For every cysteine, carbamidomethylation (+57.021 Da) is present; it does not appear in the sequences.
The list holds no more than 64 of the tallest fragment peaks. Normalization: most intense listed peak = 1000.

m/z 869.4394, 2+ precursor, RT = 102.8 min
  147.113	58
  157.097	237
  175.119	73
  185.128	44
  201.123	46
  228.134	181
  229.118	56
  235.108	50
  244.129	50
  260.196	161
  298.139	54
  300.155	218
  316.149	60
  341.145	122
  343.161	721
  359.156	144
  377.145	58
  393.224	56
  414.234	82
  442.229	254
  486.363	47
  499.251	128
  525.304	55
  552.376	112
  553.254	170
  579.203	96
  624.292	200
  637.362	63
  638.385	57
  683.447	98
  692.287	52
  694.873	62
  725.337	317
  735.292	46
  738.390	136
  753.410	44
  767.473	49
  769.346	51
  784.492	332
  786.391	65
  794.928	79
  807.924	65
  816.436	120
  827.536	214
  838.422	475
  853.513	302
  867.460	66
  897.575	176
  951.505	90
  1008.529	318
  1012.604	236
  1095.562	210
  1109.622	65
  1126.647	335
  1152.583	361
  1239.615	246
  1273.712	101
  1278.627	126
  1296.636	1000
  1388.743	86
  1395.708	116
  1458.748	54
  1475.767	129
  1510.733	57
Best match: (carb)-ALDVGSGSGILTACFAR, 0.90
Modifications: carbamylation on the N-terminus | Molecular formula: C73H120N22O25S | Calculated mass: 1736.8516 Da | Mass error: +7.3 ppm | Intensity explained: 58% | Backbone bonds with an ion: 14 of 16 | From protein: Protein-L-isoaspartate(D-aspartate) O-methyltransferase (PCMT1, P22061) | Protein positions: 82-98 | Measured neutral mass: 1736.864 Da | Order not shown by the fragments: A1-L2, F15-A16
Explained peaks: 157.097: internal VG, 175.119: y1, 201.123: internal LD-CO, 228.134: b2, 229.118: internal LD, 244.129: internal VGS, 343.161: b3, 359.156: internal DVGS, 393.224: y3, 414.234: a4, 442.229: b4, 499.251: b5, 553.254: y4, 624.292: y5, 725.337: y6, 769.346: b9-H2O, 838.422: y7, 951.505: y8, 1008.529: y9, 1095.562: y10, 1152.583: y11, 1239.615: y12, 1278.627: y13-H2O, 1296.636: y13, 1395.708: y14, 1510.733: y15

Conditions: Sample organism: Homo sapiens. Recorded for this sample: strain: NB4; material: cells; medium: RPMI-1640; method: label-free nanoLC-MS/MS, Q Exactive, Top10 HCD. Digestion enzyme: trypsin. Fragmentation = HCD.